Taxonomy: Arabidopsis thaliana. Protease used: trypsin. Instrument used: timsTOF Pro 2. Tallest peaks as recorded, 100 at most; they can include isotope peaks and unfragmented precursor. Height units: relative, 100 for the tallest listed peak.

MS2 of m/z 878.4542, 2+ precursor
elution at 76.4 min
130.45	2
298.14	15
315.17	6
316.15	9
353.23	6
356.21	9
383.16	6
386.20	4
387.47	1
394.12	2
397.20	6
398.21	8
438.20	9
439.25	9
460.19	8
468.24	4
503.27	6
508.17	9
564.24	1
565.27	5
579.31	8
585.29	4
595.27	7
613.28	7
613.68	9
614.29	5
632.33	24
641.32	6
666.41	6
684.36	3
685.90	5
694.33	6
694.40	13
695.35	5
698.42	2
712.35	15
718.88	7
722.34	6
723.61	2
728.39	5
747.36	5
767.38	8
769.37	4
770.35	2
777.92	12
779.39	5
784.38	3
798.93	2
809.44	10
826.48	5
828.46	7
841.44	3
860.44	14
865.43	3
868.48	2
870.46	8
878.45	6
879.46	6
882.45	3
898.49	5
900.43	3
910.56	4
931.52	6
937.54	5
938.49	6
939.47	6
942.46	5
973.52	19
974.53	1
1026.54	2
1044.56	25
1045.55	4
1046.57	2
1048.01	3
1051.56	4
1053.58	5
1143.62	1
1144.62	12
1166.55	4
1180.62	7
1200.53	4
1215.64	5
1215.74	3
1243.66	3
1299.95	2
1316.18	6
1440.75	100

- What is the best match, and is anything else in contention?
  1. DSLPEAVALLDEIENK - 99%

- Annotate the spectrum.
  1440.75 is y(13), 1044.56 is y(9), 632.33 is y(5), 973.52 is y(8), 712.35 is b(7), 298.14 is b(3)-H2O, 860.44 is y(7), 316.15 is b(3), 595.27 is b(6)-H2O, 613.28 is b(6), 503.27 is y(4), 878.45 is p++, 694.33 is b(7)-H2O, 747.36 is y(6), 468.24 is internal PEAVA, 585.29 is a(6), 684.36 is a(7), 1026.54 is y(9)-H2O, 1143.62 is y(10), 974.53 is y(8) M+1

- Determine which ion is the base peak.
  m/z 1440.75: y(13), the last 13 residues (PEAVALLDEIENK), charge 1+.